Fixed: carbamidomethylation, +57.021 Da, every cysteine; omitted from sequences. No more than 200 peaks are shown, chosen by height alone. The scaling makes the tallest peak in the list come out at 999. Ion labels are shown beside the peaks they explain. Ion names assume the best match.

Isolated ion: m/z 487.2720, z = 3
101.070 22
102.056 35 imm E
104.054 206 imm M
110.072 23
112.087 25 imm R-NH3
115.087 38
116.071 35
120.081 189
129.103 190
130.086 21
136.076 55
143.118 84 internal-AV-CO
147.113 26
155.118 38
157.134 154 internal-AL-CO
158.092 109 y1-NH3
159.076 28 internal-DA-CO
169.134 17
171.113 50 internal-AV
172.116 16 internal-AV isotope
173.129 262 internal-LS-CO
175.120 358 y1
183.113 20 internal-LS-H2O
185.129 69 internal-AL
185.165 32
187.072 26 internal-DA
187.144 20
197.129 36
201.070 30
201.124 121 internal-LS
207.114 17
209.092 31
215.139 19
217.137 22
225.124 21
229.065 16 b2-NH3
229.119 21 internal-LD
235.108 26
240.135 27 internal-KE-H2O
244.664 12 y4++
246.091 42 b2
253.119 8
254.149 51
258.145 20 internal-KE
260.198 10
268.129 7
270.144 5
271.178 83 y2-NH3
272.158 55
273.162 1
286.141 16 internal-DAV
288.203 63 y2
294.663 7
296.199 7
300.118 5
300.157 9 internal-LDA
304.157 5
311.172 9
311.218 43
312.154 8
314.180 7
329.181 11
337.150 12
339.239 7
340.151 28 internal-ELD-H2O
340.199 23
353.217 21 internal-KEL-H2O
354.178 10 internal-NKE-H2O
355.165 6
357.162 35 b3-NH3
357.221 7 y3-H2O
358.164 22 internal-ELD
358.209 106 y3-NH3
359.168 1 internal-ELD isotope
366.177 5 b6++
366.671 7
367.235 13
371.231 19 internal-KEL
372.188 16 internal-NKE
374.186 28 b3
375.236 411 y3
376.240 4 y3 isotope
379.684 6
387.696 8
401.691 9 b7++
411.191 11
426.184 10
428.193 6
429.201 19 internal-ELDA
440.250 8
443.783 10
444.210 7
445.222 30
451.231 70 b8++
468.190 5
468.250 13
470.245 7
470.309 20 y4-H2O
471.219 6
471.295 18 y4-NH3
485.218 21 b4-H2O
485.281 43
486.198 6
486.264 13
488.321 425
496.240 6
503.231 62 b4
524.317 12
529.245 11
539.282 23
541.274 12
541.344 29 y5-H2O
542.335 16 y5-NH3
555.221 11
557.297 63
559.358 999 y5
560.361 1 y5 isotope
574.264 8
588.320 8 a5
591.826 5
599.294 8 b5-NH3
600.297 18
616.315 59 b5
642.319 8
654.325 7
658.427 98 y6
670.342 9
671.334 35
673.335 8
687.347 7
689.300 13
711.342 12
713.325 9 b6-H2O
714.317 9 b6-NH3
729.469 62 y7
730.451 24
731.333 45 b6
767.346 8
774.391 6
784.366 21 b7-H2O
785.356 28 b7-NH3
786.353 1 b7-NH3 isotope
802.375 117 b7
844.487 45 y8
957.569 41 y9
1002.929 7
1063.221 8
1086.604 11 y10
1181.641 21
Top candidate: MNKELDAVALSIR
Est. probability: 0.99
Chemical formula: C62H110N18O20S | Mass error: +5.3 ppm | Explained intensity: 67% | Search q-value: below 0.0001 | Order not shown by the fragments: M1-N2

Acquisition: Experimental condition: material: cell pellet. Enzyme: trypsin. The experiment used Q Exactive as its mass spectrometer.